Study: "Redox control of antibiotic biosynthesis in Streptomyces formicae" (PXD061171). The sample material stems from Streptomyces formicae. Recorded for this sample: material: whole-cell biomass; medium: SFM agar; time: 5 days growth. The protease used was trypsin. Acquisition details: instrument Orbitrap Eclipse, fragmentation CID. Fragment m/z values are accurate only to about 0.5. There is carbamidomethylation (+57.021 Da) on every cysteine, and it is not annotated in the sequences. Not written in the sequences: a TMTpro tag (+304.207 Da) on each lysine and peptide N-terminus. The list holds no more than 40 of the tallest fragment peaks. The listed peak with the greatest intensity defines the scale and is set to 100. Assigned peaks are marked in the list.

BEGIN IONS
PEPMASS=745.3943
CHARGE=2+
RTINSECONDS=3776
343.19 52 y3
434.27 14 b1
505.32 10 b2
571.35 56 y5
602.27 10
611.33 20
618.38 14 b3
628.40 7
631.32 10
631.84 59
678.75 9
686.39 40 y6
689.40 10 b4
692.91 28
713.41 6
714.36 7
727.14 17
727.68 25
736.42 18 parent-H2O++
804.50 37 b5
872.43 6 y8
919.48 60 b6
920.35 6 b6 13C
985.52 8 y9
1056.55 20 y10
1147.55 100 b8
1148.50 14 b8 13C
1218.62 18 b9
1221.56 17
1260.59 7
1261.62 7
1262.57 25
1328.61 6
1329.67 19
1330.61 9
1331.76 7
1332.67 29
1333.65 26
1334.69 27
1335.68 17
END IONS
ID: EALADDLDAPR [very strong]
Precursor error: -0.3 ppm; Protein match: L-cysteine:1D-myo-inositol 2-amino-2-deoxy-alpha-D-glucopyranoside ligase (mshC, A0A291Q4Y0); Protein positions: 361-371; Protein's organism: Streptomyces formicae; Precursor neutral mass: 1488.774 Da; Order taken from the database: L7-D8, P10-R11